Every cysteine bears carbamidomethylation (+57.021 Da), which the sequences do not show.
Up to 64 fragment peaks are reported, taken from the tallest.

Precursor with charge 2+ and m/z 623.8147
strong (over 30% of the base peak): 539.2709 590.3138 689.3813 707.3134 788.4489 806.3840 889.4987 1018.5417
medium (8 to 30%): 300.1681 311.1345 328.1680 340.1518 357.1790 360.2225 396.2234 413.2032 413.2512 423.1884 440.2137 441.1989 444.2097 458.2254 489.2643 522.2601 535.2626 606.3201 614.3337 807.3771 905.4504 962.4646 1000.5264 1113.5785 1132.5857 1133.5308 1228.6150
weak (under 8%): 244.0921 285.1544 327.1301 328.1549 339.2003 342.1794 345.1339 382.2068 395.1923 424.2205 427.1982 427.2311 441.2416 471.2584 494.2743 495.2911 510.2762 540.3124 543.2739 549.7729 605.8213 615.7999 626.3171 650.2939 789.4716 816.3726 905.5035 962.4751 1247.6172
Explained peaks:
285.1544 → b3
342.1794 → b4
413.2512 → a5
424.2205 → b5-NH3
441.2416 → b5
535.2626 → y4
540.3124 → b6
650.2939 → y5
707.3134 → y6
806.3840 → y7
905.4504 → y8
962.4751 → y9
1133.5308 → y11
Likeliest peptide: IGNGVVGDMQTR [99%]
PTMs: none
Formula: C50H87N17O18S
Share of listed intensity explained: 22%
Backbone bonds with an ion: 7 of 11
Protein: Phospholipid-lipopolysaccharide ABC transporter (CCNA_00307, A0A0H3C504)
Location: 95-106
Species: Caulobacter vibrioides

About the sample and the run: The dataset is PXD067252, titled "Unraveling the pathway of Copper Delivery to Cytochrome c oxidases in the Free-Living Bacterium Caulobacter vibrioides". Derived from Caulobacter vibrioides NA1000. The sample: strain: NA1000; material: whole cells. enzyme=trypsin. Analysis was carried out on timsTOF Pro.